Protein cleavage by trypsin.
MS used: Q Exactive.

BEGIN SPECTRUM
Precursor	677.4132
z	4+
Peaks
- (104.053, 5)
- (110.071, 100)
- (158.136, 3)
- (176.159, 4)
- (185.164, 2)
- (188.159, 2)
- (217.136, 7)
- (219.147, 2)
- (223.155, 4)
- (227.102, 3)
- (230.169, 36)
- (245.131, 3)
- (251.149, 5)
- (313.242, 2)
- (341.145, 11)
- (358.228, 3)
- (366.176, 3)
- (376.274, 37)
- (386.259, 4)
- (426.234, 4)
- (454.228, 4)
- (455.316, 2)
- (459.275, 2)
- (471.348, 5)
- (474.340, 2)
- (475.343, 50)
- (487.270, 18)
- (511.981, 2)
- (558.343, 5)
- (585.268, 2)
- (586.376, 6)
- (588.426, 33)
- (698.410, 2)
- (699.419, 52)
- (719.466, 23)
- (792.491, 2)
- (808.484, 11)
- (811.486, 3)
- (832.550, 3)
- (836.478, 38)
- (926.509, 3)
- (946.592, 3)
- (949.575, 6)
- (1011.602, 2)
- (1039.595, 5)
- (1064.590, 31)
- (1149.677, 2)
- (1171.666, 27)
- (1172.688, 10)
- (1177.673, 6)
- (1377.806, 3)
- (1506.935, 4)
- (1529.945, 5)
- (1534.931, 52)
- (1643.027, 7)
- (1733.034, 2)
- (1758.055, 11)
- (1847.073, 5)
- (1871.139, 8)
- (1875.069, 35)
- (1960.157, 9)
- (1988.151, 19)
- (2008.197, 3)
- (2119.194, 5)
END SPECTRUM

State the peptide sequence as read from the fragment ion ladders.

With m/z 677.4132 and charge 4+, the precursor has a neutral mass of 2705.624 Da.

y series from the C-terminal end, starting value H2O + H+ (19.018):
y1 376.274: +357.256 = K(+229.16)
y2 475.343: +99.069 = V
y3 588.426: +113.083 = L/I
y4 719.466: +131.040 = M
y5 832.550: +113.084 = L/I
y6 946.592: +114.042 = N
y8 1172.688: +226.096 = perhaps E + P (order unknown)
y9 1529.945: +357.257 = K(+229.16)
y10 1643.027: +113.082 = L/I
y11 1758.055: +115.028 = D
y12 1871.139: +113.084 = L/I
y13 2008.197: +137.058 = H
The gap from the last y ion to the whole peptide (MH+) is 698.43, which corresponds to an open gap

b ladder, starting at 1.007 for a proton, read from the N-terminus:
b1 358.228: +357.221 = Q with the terminal +229.16
b2 487.270: +129.042 = E
b4 699.419: +212.149 = perhaps L/I + V (order unknown)
b5 836.478: +137.059 = H
b7 1064.590: +228.112 = perhaps D + L/I, or E + V, or M + P (order unknown)
b8 1177.673: +113.083 = L/I
b9 1534.931: +357.258 = K(+229.16)
b? 1875.069: +340.138 = an open gap
b? 1988.151: +113.082 = L/I
b? 2119.194: +131.043 = M
Spacing between the final b ion and MH+ minus water: 569.43 = an open gap

Putting the steps together: (+229.16)-QE{212.149}HLDLK(+229.16){226.096}NLMLVK(+229.16). This is not a full sequence. Any L could be I.

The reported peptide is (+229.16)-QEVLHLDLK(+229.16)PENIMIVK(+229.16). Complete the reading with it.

- VL: calculated 212.152, observed 212.149
- PE: calculated 226.095, observed 226.096
Total: 2705.612 Da calculated, 2705.624 Da from the precursor.

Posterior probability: 0.99
Peak labels: immonium M = 104.05 | immonium H = 110.07 | IM-28 internal = 217.14 | LH-28 internal = 223.16 | PE internal = 227.10 | whole tag = 230.17 | IM internal = 245.13 | LH internal = 251.15 | PEN internal = 341.15 | b1 = 358.23 | HLD internal = 366.18 | y1 = 376.27 | PENI internal = 454.23 | K(+229.16)P internal = 455.32 | a2 = 459.28 | LK(+229.16) internal = 471.35 | y2 = 475.34 | b2 = 487.27 | a3 = 558.34 | PENIM internal = 585.27 | DLK(+229.16) internal = 586.38 | y3 = 588.43 | b4 = 699.42 | y4 = 719.47 | a5 = 808.48 | y5 = 832.55 | b5 = 836.48 | y6 = 946.59 | b7 = 1064.59 | a8 = 1149.68 | y8 = 1172.69 | b8 = 1177.67 | a9 = 1506.94 | y9 = 1529.95 | b9 = 1534.93 | y10 = 1643.03 | y11 = 1758.06 | a12 = 1847.07 | y12 = 1871.14 | b12 = 1875.07 | a13 = 1960.16 | b13 = 1988.15 | y13 = 2008.20 | b14 = 2119.19